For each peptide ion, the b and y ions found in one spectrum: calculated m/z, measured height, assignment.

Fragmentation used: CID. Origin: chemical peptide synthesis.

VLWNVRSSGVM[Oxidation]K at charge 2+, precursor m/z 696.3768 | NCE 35
294.15	200	y2
590.30	999	y10(2+)
624.30	100	y6
646.84	300	y11(2+)
768.45	200	b6
780.40	200	y7
879.47	100	y8
942.52	200	b8
993.51	200	y9
999.54	100	b9
1098.61	699	b10
1179.59	200	y10
1245.64	200	b11

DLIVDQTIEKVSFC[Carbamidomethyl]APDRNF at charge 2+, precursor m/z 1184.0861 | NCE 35
436.23	190	y3
441.27	52	b4
551.26	34	y4
556.30	17	b5
648.31	241	y5
670.82	34	y11(2+)
684.36	34	b6
719.35	103	y6
735.35	17	y12(2+)
785.40	86	b7
791.89	34	y13(2+)
824.92	17	b14(2+)
842.41	34	y14(2+)
860.43	17	b15(2+)
879.38	190	y7
898.49	86	b8
906.44	276	y15(2+)
908.96	34	b16(2+)
963.95	155	y16(2+)
966.47	34	b17(2+)
1013.49	86	y17(2+)
1026.45	241	y8
1027.53	172	b9
1044.53	69	b18(2+)
1070.03	207	y18(2+)
1101.55	190	b19(2+)
1113.48	999	y9
1126.57	310	y19(2+)
1155.63	224	b10
1212.55	448	y10
1254.69	310	b11
1340.64	431	y11
1341.73	172	b12
1469.68	310	y12
1488.79	52	b13
1582.77	172	y13
1648.83	17	b14
1683.82	103	y14
1719.86	52	b15
1811.87	34	y15
1926.90	86	y16
1931.94	103	b17

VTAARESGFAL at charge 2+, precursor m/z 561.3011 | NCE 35
201.12	50	b2
203.14	140	y2
350.21	40	y3
407.23	60	y4
460.24	120	b9(2+)
461.24	80	y9(2+)
494.26	50	y5
495.75	999	b10(2+)
499.30	50	b5
511.77	30	y10(2+)
623.30	20	y6
628.34	60	b6
715.37	150	b7
772.39	80	b8
779.40	60	y7
850.44	60	y8
919.46	500	b9
921.48	270	y9
990.50	150	b10
1022.53	20	y10

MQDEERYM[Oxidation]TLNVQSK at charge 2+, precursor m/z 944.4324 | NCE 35
362.20	272	y3
375.13	136	b3
461.27	333	y4
468.74	30	y8(2+)
476.70	91	b7(2+)
504.18	76	b4
575.31	893	y5
600.74	45	b9(2+)
628.33	91	y10(2+)
633.22	136	b5
657.28	121	b10(2+)
688.40	272	y6
692.85	288	y11(2+)
714.30	136	b11(2+)
757.37	939	y12(2+)
763.83	166	b12(2+)
789.32	757	b6
814.88	318	y13(2+)
827.86	76	b13(2+)
871.38	242	b14(2+)
878.91	121	y14(2+)
936.48	666	y8
952.38	151	b7
1099.55	575	y9
1200.47	227	b9
1255.65	242	y10
1313.55	999	b10
1384.69	76	y11
1427.59	424	b11
1513.73	15	y12
1526.66	666	b12
1628.76	30	y13
1654.72	484	b13
1741.75	30	b14

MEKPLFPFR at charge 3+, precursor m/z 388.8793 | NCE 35
175.12	20	y1
210.12	380	y3(2+)
261.09	70	b2
283.66	80	y4(2+)
300.16	30	b5(2+)
322.19	100	y2
373.70	639	b6(2+)
419.24	999	y3
422.23	20	b7(2+)
452.77	200	y7(2+)
486.24	30	b4
517.30	290	y8(2+)
566.31	50	y4
599.32	50	b5
746.39	110	b6
776.45	50	y6

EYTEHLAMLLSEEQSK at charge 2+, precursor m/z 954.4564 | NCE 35
362.20	34	y3
488.22	34	b8(2+)
491.25	103	y4
523.20	69	b4
544.76	138	b9(2+)
620.29	103	y5
624.83	69	y11(2+)
660.26	172	b5
693.36	310	y12(2+)
707.32	723	y6
709.34	34	b12(2+)
757.88	276	y13(2+)
773.35	517	b6
808.40	310	y14(2+)
820.40	413	y7
837.89	69	b14(2+)
844.38	448	b7
881.40	138	b15(2+)
889.94	172	y15(2+)
933.49	655	y8
975.42	241	b8
1064.53	551	y9
1088.51	310	b9
1135.57	999	y10
1201.59	379	b10
1248.65	448	y11
1288.62	69	b11
1385.71	241	y12
1417.67	34	b12
1546.71	138	b13
1674.77	34	b14
1761.80	69	b15

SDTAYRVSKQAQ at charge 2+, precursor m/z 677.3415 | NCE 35
218.11	40	y2
304.11	30	b3
346.17	50	y3
375.15	10	b4
397.20	20	b7(2+)
474.27	100	y4
490.27	20	y8(2+)
504.76	10	b9(2+)
525.79	50	y9(2+)
538.21	20	b5
561.30	120	y5
568.79	509	b10(2+)
576.31	999	y10(2+)
604.31	549	b11(2+)
633.83	40	y11(2+)
660.37	140	y6
694.32	160	b6
793.38	260	b7
816.47	100	y7
880.42	310	b8
979.53	80	y8
1008.51	589	b9
1050.57	30	y9
1136.57	180	b10
1151.62	10	y10
1207.61	80	b11

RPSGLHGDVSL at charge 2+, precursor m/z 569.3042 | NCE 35
219.13	50	y2
254.16	50	b2
318.20	20	y3
324.68	70	b6(2+)
341.19	20	b3
353.19	40	b7(2+)
410.71	999	b8(2+)
460.24	789	b9(2+)
490.25	40	y5
503.76	509	b10(2+)
511.30	120	b5
627.31	70	y6
648.36	220	b6
705.38	40	b7
797.42	10	y8
820.41	100	b8
884.45	30	y9
919.47	60	b9

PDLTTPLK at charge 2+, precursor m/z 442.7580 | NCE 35
147.11	80	y1
213.09	619	b2
260.20	30	y2
280.18	20	y5(2+)
326.17	230	b3
357.25	280	y3
427.22	50	b4
458.30	220	y4
528.27	60	b5
559.34	559	y5
625.32	20	b6
672.43	999	y6
738.40	50	b7
787.46	579	y7

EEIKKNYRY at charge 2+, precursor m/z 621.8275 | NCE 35
259.09	156	b2
338.18	31	y2
372.18	94	b3
436.24	250	y6(2+)
492.78	999	y7(2+)
501.25	125	y3
531.29	531	b8(2+)
557.31	187	y8(2+)
615.29	468	y4
743.38	968	y5
871.48	312	y6
984.56	62	y7

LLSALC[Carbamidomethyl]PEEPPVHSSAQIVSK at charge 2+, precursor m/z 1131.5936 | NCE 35
333.21	10	y3
385.24	20	b4
446.30	20	y4
498.33	60	b5
528.30	30	y10(2+)
574.36	30	y5
625.35	60	y12(2+)
645.39	40	y6
658.36	80	b6
689.87	80	y13(2+)
732.43	30	y7
754.39	30	y14(2+)
755.41	30	b7
765.88	20	b14(2+)
802.92	50	y15(2+)
809.40	30	b15(2+)
819.46	110	y8
882.93	200	y16(2+)
884.45	70	b8
908.95	60	b17(2+)
939.47	150	y17(2+)
956.52	220	y9
965.49	80	b18(2+)
974.99	110	y18(2+)
1013.50	200	b9
1015.02	110	b19(2+)
1018.51	210	y19(2+)
1055.58	50	y10
1058.54	70	b20(2+)
1075.05	80	y20(2+)
1110.55	70	b10
1152.64	60	y11
1249.69	999	y12
1306.67	40	b12
1378.73	100	y13
1443.73	60	b13
1507.78	10	y14
1530.76	30	b14
1604.83	689	y15
1688.83	30	b16
1764.86	140	y16
1816.89	20	b17
1929.97	50	b18

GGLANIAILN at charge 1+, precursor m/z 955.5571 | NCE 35
413.21	20	b5
526.30	100	b6
597.34	90	b7
657.39	20	y6
710.42	689	b8
728.43	20	y7
823.50	999	b9
841.51	20	y8